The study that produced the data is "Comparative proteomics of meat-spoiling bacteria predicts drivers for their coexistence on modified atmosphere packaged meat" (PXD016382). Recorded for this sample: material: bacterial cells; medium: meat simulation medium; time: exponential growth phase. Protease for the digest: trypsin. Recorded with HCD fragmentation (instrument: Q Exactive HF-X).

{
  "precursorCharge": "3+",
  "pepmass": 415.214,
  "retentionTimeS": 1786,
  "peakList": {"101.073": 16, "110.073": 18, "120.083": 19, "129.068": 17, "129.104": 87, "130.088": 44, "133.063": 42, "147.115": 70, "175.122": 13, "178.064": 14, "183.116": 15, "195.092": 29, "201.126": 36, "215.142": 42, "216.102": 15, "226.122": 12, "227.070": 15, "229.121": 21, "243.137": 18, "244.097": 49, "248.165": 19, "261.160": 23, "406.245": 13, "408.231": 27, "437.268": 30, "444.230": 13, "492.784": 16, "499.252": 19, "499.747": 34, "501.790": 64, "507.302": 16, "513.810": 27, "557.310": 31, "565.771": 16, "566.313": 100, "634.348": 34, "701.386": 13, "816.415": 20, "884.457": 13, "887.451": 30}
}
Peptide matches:
  IDQADGHVFNK (firm)
Modifications: none
Chemical formula: C54H82N16O18
Theoretical neutral mass: 1242.5993 Da
Neutral mass: 1242.620 Da
Residues whose order the peaks leave open: G6-H7
Peak labels:
101.073 → imm(Q)
110.073 → imm(H)
120.083 → imm(F)
129.104 → y1-H2O
130.088 → y1-NH3
147.115 → y1
201.126 → a2
229.121 → b2
244.097 → ADG internal
261.160 → y2
408.231 → y3
444.230 → y8(2+)
499.252 → y9-H2O(2+)
499.747 → y9-NH3(2+)
507.302 → y4
565.771 → y10(2+)
701.386 → y6
816.415 → y7
887.451 → y8